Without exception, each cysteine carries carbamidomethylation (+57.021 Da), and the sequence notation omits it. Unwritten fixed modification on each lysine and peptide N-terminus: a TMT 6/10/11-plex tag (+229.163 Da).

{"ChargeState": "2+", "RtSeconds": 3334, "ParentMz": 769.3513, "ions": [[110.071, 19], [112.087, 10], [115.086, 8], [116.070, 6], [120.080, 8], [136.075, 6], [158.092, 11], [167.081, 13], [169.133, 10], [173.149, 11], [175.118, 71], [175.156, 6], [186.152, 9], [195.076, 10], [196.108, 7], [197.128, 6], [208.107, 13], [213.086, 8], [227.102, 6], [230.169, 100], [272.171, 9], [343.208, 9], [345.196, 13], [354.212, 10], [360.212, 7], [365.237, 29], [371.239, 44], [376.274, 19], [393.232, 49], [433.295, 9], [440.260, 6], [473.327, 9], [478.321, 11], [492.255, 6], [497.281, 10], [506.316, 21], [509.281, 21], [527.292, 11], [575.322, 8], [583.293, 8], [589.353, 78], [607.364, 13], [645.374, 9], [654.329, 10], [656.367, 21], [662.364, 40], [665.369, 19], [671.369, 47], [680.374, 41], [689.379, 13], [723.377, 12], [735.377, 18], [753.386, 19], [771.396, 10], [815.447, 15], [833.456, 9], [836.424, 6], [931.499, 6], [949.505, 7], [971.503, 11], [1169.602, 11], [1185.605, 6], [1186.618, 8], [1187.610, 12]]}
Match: YIT(ph)PESS(ph)PVR
Reliability: 0.95
PTMs: phosphorylation on T3 and phosphorylation on S7; Calculated monoisotopic mass: 1536.6829 Da; Precursor mass error: +3.3 ppm; Matched intensity: 45%; Taxon: Homo sapiens; Order not shown by the fragments: T3-S7, P8-V9
Peak assignments: 112.087 = imm. R-NH3, 136.075 = imm. Y, 158.092 = y(1)-NH3, 175.118 = y(1), 230.169 = tag ion, 354.212 = y(3)-NH3, 365.237 = a(1), 371.239 = y(3), 393.232 = b(1), 440.260 = y(4)-H3PO4, 478.321 = a(2), 506.316 = b(2), 527.292 = y(5)-H3PO4, 589.353 = b(3)-H3PO4, 753.386 = y(7)-H3PO4, 815.447 = b(5)-H3PO4

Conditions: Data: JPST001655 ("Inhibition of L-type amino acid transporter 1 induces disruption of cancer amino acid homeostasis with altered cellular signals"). This sample is of Homo sapiens origin. Phosphoproteomics of three human biliary tract cancer cell lines treated briefly with the LAT1 inhibitor JPH203 versus untreated controls. Cells were treated for 15 or 30 minutes to find immediate phosphorylation signaling changes. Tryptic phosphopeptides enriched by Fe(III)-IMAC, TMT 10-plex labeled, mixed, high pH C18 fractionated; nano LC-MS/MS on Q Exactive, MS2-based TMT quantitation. Sample details: material: biliary tract cancer cells; strain: KKU-100; time: 15 min; extract: Fe(III)-IMAC phosphopeptide enrichment. The digesting enzyme was trypsin. The data come from Q Exactive.